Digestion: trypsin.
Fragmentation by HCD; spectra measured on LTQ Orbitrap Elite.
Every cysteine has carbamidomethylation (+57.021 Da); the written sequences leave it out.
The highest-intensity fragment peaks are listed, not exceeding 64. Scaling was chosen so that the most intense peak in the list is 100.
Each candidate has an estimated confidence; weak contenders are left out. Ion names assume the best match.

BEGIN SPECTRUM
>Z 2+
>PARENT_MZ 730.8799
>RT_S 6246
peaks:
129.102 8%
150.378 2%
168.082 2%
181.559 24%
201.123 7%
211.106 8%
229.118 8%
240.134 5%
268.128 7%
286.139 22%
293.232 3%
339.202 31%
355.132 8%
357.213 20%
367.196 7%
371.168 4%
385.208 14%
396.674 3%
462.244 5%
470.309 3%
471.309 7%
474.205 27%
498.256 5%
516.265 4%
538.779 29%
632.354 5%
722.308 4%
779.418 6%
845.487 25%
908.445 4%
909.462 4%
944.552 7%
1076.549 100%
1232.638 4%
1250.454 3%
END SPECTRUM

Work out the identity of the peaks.
y3 +WTR (462.244), y5 +GI (632.354), y6 +F (779.418), y9 +PAE (1076.549), y9(2+) (538.779), y11 +GV (1232.638), b2 +EV (229.118), b3 +G (286.139), b4 +V (385.208), b2-H2O (211.106), b3-H2O (268.128), b4-H2O (367.196), a2 (201.123), a4 (357.213)

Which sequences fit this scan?
#1 EVGVPAEFGIWTR (high, 99%)